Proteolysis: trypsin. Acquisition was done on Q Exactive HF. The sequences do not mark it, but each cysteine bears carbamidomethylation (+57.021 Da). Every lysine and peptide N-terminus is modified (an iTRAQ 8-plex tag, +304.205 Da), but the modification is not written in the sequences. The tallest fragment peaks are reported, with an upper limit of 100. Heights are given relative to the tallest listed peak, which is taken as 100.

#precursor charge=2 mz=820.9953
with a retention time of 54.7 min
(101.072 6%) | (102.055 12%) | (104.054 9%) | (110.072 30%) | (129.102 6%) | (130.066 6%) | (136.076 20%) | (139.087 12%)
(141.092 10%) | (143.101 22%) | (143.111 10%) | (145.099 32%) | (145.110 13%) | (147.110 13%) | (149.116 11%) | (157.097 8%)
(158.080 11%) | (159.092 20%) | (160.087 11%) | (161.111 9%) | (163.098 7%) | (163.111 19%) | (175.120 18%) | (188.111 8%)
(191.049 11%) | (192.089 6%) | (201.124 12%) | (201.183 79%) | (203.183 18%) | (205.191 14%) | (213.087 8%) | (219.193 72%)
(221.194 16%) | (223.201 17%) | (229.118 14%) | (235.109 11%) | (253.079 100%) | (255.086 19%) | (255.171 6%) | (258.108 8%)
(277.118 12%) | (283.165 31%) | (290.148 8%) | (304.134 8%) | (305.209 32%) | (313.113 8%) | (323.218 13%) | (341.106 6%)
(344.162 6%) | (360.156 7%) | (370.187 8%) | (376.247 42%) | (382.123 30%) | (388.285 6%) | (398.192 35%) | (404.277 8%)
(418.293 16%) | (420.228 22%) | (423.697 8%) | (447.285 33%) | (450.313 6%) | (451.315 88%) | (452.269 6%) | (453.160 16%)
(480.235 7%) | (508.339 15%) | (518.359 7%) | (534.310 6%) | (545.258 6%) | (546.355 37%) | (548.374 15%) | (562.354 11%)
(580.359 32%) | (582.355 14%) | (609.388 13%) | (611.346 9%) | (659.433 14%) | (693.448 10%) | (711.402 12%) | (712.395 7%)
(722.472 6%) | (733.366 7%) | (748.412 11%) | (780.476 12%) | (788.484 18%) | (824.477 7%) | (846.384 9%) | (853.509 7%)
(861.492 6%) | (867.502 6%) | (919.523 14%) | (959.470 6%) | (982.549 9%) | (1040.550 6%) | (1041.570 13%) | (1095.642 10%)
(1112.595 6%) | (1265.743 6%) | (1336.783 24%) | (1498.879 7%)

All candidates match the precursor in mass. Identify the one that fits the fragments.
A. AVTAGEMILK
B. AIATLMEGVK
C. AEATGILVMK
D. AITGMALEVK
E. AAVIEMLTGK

The answer is E.

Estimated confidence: secure, 99%
Peak labels:
- 102.06: imm E
- 104.05: imm M
- 376.25: b1
- 447.29: b2
- 451.32: y1
- 508.34: y2
- 518.36: a3
- 546.36: b3
- 609.39: y3
- 659.43: b4
- 722.47: y4
- 788.48: b5
- 853.51: y5
- 919.52: b6
- 982.55: y6
- 1095.64: y7
- 1265.74: y9